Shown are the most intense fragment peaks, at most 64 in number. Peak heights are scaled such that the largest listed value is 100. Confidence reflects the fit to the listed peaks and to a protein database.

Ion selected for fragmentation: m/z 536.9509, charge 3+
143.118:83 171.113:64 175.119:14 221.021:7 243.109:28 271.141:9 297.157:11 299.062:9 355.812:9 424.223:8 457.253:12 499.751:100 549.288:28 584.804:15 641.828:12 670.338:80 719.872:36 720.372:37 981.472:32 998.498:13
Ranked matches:
1) AVVGNAVPC(cam)GARPGGAR 99%
Molecular formula: C66H113N25O20S | Mass error: -0.4 ppm | Intensity explained: 94% | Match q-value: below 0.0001 | Species: Mus musculus | Order taken from the database: A1-V2, P8-R12, P13-A16
Peak annotations: 143.118 a2, 171.113 b2, 175.119 y1, 243.109 int GNA, 271.141 int VGN, 424.223 b5-NH3, 457.253 y5, 499.751 y10++, 549.288 y11++, 584.804 y12++, 641.828 y13++, 670.338 y14++, 719.872 y15++, 720.372 y15++ 13C, 981.472 y10-NH3, 998.498 y10

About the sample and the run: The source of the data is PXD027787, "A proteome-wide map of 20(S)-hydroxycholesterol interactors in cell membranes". Organism: Mus musculus. Sample conditions: strain: NIH3T3; material: cell lysate; extract: biotinylated 20(S)-hydroxycholesterol probe pulldown. For digestion, trypsin was used. Fragmentation technique: HCD.